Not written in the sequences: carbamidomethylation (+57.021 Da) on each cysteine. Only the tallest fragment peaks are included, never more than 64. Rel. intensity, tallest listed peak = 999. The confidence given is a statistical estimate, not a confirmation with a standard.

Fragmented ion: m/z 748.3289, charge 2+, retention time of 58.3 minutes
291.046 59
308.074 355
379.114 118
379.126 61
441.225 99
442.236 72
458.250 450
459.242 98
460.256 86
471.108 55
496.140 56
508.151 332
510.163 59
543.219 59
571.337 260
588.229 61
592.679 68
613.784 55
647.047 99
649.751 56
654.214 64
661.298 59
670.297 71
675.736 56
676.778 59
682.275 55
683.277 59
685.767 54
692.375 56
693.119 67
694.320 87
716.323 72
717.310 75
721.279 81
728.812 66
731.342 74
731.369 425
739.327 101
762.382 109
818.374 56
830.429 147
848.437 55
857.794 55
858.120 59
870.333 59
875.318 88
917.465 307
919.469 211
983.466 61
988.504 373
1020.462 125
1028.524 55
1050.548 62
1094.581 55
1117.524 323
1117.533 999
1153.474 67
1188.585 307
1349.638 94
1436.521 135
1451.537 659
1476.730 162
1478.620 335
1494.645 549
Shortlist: {"M[Oxidation]CAEASVCIPWR": "very strong"}
Mods: oxidation on M1
Molecular formula: C62H98N18O19S3
Calculated monoisotopic mass: 1494.6418 Da
Error: +1.0 ppm
Explained intensity: 45%
Bonds covered: 8 of 11
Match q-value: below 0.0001
Observed mass: 1494.643 Da
Residues the ladder does not order: M1-C2, P10-R12
Interpreted peaks: y_9 (1117.533), y_3 (458.250), y_5 (731.369), y_8 (988.504), b_2 (308.074), b_4 (508.151), y_7 (917.465), y_10 (1188.585), y_4 (571.337), y_6 (830.429), b_3 (379.114), p-H2O(2+) (739.327), y_3-NH3 (441.225), y_7(2+) (459.242)

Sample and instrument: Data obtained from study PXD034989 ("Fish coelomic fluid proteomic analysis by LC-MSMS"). Cleaved with trypsin. Recorded on timsTOF Pro.